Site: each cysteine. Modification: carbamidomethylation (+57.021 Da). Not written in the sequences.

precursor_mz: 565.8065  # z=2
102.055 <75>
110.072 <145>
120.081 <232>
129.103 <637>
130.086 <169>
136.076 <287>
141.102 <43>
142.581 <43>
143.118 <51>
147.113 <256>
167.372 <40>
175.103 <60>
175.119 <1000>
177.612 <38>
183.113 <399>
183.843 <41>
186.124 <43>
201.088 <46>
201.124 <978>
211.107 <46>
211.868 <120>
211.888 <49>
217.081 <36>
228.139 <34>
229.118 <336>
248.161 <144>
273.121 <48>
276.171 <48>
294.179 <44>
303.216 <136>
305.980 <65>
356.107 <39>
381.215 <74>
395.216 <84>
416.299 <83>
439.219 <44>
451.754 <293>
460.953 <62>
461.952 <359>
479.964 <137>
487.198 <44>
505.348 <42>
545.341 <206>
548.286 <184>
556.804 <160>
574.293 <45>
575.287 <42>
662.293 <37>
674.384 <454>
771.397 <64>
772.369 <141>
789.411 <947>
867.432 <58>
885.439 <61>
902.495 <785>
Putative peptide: EVIDEEIKR, 0.99
Modified residues: none
Precursor error: +0.5 ppm
Matched intensity: 55%
Bond coverage: 7 of 8
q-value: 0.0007
Measured neutral mass: 1129.598 Da
Residues the ladder does not order: E1-V2
Fragment annotation: 102.055 [a1]; 175.119 [y1]; 201.124 [a2]; 211.107 [b2-18]; 229.118 [b2]; 303.216 [y2]; 416.299 [y3]; 439.219 [b4-18]; 451.754 [y7^2]; 545.341 [y4]; 556.804 [prec-18^2]; 674.384 [y5]; 771.397 [y6-18]; 789.411 [y6]; 902.495 [y7]

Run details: Species of origin: Clostridioides difficile 630. Sample conditions: strain: 630; material: spores; extract: total spore proteins, urea 8 M. enzyme=trypsin. Instrument used: Q Exactive HF. Fragmentation used: HCD.